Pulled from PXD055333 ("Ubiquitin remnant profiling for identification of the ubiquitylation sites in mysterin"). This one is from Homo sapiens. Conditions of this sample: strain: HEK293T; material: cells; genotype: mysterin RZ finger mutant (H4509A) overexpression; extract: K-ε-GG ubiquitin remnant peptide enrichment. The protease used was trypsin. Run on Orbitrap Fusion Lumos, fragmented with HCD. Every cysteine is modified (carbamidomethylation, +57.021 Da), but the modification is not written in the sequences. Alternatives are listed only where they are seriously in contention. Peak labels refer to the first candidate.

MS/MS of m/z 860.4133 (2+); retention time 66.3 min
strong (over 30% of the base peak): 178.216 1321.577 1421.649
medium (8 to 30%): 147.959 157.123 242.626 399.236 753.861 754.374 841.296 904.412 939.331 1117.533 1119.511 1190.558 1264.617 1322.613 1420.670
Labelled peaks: 754.374 is y6 | 1119.511 is y9 +SMF | 1190.558 is y10 +A | 1321.577 is y11 +M | 1420.670 is y12 +V | 399.236 is b3 +GK[GG]V
Sequence: GK[GG]VMASMFYEVSTR
Confidence: 90%
Modified residues: a diglycine remnant of ubiquitin on K2
Monoisotopic mass: 1718.8120 Da
Error: +0.0 ppm
Explained intensity: 33%
Cleavages seen: 5 of 13
Neutral mass: 1718.812 Da
Residues the ladder does not order: G1-K2, S6-F8, Y9-R14